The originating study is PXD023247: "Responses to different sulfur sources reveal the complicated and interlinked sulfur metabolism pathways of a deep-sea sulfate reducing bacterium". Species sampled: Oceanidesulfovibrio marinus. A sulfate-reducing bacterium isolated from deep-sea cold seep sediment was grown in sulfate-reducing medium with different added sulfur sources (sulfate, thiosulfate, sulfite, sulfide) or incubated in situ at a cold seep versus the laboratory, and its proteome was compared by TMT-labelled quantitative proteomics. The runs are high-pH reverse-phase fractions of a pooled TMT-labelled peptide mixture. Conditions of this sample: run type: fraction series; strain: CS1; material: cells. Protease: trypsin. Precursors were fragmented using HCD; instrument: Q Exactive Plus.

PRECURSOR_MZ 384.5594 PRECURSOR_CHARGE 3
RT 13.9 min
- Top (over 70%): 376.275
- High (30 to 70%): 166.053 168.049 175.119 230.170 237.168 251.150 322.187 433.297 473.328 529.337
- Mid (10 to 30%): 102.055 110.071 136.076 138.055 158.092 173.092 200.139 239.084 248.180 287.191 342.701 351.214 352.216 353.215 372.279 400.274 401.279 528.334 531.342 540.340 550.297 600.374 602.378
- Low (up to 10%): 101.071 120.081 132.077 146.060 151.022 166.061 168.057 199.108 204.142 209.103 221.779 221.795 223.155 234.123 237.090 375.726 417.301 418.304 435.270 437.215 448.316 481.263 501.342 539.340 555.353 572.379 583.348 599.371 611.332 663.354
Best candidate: LHAIDEPK[TMT6plex] (prob. 99%)
Mods: a TMT 6/10/11-plex tag on K8; Formula: C49[13C]4H87N12[15N]O15; Calculated mass: 1150.6549 Da; Error: +1.3 ppm; Intensity explained: 36%; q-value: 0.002; Protein: Ferritin (DQK91_21465, A0A6P1ZDQ8); Residues: 70-77; Stretches of unproven order: L1-H2
Matched peaks:
imm E: 102.055
imm H: 110.071
a2: 223.155
whole tag: 230.170
y2++: 237.168
b2: 251.150
b3: 322.187
y1: 376.275
b4: 435.270
int(HAID): 437.215
y2: 473.328
b5: 550.297